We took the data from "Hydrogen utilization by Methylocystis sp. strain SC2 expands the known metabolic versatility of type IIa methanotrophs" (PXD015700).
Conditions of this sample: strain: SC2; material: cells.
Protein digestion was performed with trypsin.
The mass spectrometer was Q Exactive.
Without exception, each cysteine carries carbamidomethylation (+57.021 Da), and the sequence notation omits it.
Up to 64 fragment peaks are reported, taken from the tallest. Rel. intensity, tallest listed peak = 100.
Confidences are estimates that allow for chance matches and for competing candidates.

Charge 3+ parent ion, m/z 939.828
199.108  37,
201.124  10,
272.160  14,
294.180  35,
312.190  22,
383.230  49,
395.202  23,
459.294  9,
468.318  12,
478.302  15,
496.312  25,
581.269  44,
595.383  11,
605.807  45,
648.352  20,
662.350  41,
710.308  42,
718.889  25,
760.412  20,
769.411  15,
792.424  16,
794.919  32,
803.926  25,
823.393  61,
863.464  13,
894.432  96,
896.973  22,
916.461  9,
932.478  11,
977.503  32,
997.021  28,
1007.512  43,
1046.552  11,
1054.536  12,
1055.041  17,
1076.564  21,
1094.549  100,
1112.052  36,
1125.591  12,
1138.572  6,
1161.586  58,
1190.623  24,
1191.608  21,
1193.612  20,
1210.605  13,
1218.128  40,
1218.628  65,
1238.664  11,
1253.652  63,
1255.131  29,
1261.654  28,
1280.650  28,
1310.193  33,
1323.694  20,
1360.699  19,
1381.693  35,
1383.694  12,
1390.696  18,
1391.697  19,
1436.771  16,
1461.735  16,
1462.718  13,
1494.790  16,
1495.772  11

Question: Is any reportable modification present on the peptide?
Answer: Modifications to report: none.

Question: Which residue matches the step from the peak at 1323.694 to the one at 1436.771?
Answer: The peaks are 113.077 apart, matching leucine or isoleucine (L/I) with residue mass 113.084.

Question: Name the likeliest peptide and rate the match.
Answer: PTIALVDDDRNILTSVSIALEGEGYR [near certain, 99%]

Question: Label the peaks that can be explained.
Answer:
b(2): 199.108
internal SI: 201.124
internal SIA: 272.160
b(3)-H2O: 294.180
b(3): 312.190
b(4): 383.230
y(3): 395.202
a(5): 468.318
b(5)-H2O: 478.302
b(5): 496.312
y(5): 581.269
b(6): 595.383
b(11)²⁺: 605.807
b(12)²⁺: 662.350
y(6): 710.308
b(13)²⁺: 718.889
b(14)-H2O²⁺: 760.412
b(14)²⁺: 769.411
b(15)-H2O²⁺: 803.926
y(7): 823.393
y(8): 894.432
b(17)-H2O²⁺: 896.973
y(18)²⁺: 997.021
y(9): 1007.512
y(19)²⁺: 1054.536
y(19)²⁺ 13C: 1055.041
y(10): 1094.549
y(20)²⁺: 1112.052
y(21)²⁺: 1161.586
y(11): 1193.612
b(11): 1210.605
y(22)²⁺: 1218.128
y(22)²⁺ 13C: 1218.628
y(23)²⁺: 1253.652
y(12): 1280.650
y(24)²⁺: 1310.193
b(12): 1323.694
y(25)²⁺: 1360.699
y(13): 1381.693
b(13): 1436.771
y(14): 1494.790

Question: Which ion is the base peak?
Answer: At m/z 1094.549 the ion is y(10), which denotes the last 10 residues (SIALEGEGYR), charge 1+.

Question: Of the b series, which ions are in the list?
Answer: b2, b3, b4, b5, b6, b11, b12, b13 and b14.

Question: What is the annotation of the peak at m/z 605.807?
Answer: m/z 605.807 is assigned as b(11)²⁺, that is, the first 11 residues (PTIALVDDDRN), charge 2+.